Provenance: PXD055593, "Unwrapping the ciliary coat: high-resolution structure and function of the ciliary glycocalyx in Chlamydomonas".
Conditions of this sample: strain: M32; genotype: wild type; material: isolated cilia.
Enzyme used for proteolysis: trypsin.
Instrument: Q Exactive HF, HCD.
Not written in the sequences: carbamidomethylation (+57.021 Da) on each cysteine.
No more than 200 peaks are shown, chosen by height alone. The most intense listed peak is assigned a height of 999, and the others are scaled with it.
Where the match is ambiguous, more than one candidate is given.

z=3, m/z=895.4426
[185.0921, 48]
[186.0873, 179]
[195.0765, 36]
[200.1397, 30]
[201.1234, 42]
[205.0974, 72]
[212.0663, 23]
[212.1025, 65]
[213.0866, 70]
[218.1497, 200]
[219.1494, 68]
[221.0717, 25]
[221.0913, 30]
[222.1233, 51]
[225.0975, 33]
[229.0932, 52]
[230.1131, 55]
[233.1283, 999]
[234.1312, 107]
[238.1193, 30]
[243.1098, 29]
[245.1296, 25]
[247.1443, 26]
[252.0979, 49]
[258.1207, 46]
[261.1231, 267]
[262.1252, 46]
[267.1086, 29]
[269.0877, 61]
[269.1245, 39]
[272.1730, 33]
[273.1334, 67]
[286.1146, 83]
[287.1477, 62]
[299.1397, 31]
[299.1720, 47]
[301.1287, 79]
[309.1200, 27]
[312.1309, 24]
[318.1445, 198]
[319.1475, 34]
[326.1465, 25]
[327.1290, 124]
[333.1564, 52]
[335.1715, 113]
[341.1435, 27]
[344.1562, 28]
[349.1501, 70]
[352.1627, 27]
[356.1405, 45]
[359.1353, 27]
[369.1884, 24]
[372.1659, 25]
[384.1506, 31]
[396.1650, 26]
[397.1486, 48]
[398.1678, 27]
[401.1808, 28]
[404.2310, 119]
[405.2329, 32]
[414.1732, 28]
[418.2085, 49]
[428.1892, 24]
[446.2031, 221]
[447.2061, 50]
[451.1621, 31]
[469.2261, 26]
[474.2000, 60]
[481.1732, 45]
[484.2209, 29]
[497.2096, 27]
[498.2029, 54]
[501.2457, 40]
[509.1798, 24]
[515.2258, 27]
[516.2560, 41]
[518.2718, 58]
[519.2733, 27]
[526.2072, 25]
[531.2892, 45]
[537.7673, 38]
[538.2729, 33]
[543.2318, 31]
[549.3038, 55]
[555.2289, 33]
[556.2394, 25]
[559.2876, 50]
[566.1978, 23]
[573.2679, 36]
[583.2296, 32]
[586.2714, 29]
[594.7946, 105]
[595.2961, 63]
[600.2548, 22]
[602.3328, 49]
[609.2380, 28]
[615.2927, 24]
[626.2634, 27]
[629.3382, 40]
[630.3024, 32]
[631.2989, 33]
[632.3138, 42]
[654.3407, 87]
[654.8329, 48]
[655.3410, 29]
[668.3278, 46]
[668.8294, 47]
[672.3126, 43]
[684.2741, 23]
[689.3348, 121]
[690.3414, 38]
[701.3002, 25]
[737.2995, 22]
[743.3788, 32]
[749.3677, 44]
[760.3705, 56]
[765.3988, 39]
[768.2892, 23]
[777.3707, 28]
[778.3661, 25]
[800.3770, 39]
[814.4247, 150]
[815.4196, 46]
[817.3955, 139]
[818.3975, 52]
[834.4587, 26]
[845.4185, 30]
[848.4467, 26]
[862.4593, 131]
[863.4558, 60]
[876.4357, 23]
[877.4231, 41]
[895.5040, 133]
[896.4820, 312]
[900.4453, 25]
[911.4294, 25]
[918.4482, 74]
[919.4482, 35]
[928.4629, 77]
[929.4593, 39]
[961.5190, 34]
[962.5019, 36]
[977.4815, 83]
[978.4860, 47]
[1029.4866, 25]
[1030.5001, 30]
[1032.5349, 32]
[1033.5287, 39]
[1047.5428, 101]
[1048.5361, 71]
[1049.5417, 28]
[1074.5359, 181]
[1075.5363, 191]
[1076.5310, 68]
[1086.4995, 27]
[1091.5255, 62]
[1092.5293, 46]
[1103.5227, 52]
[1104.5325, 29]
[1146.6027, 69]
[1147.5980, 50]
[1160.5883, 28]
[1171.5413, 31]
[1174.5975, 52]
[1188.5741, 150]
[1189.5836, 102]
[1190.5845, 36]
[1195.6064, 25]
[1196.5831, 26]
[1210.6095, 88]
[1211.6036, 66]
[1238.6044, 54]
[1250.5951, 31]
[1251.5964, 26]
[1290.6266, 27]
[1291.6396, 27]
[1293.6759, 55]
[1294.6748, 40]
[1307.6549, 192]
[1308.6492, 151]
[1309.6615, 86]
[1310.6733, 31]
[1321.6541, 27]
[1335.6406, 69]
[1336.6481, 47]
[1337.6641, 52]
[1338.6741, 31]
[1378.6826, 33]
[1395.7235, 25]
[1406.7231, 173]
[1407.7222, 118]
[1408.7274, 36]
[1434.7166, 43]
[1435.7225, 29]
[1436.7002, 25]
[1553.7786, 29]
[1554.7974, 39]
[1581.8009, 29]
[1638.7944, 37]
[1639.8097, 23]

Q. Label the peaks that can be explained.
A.
* 218.1497 = y2
* 404.2310 = y3
* 518.2718 = y4
* 632.3138 = y5
* 689.3348 = y6
* 760.3705 = y7
* 817.3955 = y8
* 918.4482 = y9
* 1103.5227 = y11
* 1250.5951 = y12
* 261.1231 = b2
* 318.1445 = b3
* 446.2031 = b4
* 559.2876 = b5
* 862.4593 = b7
* 1074.5359 = b9
* 537.7673 = b9++
* 1188.5741 = b10
* 594.7946 = b10++
* 1335.6406 = b11
* 668.3278 = b11++
* 1434.7166 = b12
* 1638.7944 = b14
* 200.1397 = y2-H2O
* 201.1234 = y2-NH3
* 501.2457 = y4-NH3
* 615.2927 = y5-NH3
* 672.3126 = y6-NH3
* 1086.4995 = y11-NH3
* 243.1098 = b2-H2O
* 428.1892 = b4-H2O
* 233.1283 = a2
* 418.2085 = a4
* 531.2892 = a5
* 834.4587 = a7
* 1160.5883 = a10
* 1307.6549 = a11
* 1406.7231 = a12
* 185.0921 = PD-CO internal
* 186.0873 = GQ internal
* 205.0974 = FG internal
* 212.1025 = QT-H2O internal
* 213.0866 = PD internal
* 219.1494 = FV-CO internal
* 221.0913 = YG internal
* 229.0932 = NN internal
* 230.1131 = QT internal
* 247.1443 = FV internal
* 273.1334 = NW-CO internal
* 286.1146 = GNN internal
* 299.1720 = GQI internal
* 301.1287 = NW internal
* 327.1290 = PDN internal
* 333.1564 = FGQ internal
* 344.1562 = GQTG internal
* 349.1501 = YGQ internal
* 369.1884 = RPD internal
* 372.1659 = NWA internal
* 474.2000 = PDNF internal
* 516.2560 = FRPD internal
* 573.2679 = PDNFV internal
* 234.1312 = a2 isotope
* 262.1252 = b2 isotope
* 319.1475 = b3 isotope
* 405.2329 = y3 isotope
* 447.2061 = b4 isotope
* 519.2733 = y4 isotope
* 538.2729 = b9++ isotope
* 595.2961 = b10++ isotope
* 668.8294 = b11++ isotope
* 690.3414 = y6 isotope
* 818.3975 = y8 isotope
* 863.4558 = b7 isotope
* 919.4482 = y9 isotope
* 1075.5363 = b9 isotope
* 1076.5310 = b9 2nd isotope
* 1104.5325 = y11 isotope
* 1189.5836 = b10 isotope
* 1190.5845 = b10 2nd isotope
* 1251.5964 = y12 isotope
* 1308.6492 = a11 isotope
* 1309.6615 = a11 2nd isotope
* 1310.6733 = a11 3rd isotope
* 1336.6481 = b11 isotope
* 1407.7222 = a12 isotope
* 1408.7274 = a12 2nd isotope
* 1435.7225 = b12 isotope
* 1639.8097 = b14 isotope

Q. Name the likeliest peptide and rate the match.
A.
  PYGQIFRPDNFVFGQTGAGNNWAK [firm]

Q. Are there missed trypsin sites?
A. No missed sites.

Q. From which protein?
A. Tubulin beta-1/beta-2 chain (TUBB1, P04690), residues 80 to 103.

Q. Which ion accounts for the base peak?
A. Ion a2 is the peak at m/z 233.1283: the first 2 residues (PY), charge 1+, minus CO.